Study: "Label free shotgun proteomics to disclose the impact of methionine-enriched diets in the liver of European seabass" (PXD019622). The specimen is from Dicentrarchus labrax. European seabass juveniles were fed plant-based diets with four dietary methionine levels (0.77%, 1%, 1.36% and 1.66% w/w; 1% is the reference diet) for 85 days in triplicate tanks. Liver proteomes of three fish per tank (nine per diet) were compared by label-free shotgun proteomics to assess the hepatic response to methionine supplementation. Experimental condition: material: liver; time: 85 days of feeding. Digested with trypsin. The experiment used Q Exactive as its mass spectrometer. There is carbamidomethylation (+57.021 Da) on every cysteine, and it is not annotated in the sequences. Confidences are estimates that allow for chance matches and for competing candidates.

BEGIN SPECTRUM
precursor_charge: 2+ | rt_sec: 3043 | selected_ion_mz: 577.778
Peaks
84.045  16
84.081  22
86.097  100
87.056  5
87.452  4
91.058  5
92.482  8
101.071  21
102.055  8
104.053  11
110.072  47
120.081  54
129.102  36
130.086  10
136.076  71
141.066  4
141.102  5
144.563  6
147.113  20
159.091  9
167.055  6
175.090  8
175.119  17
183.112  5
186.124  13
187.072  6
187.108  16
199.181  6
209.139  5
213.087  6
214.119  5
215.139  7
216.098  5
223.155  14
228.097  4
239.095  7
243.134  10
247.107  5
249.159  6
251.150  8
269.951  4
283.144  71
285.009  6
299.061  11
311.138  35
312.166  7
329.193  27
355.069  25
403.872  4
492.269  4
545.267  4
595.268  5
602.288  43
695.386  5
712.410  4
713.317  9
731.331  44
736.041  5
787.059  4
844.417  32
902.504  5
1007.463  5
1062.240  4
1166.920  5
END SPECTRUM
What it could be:
1. FYIEGSEPGR	99%
Modifications: none; Explained intensity: 57%; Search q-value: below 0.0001; Neutral mass: 1153.541 Da
Explained peaks: 175.12 y1; 329.19 y3; 545.27 y5; 602.29 y6; 731.33 y7; 844.42 y8; 311.14 b2; 312.17 y3-NH3; 713.32 y7-H2O; 283.14 a2; 187.07 int(EG); 215.14 int(IE-CO); 243.13 int(IE); 84.05 Imm-E-H2O; 86.10 Imm-L/I; 102.06 Imm-E; 120.08 Imm-F; 136.08 Imm-Y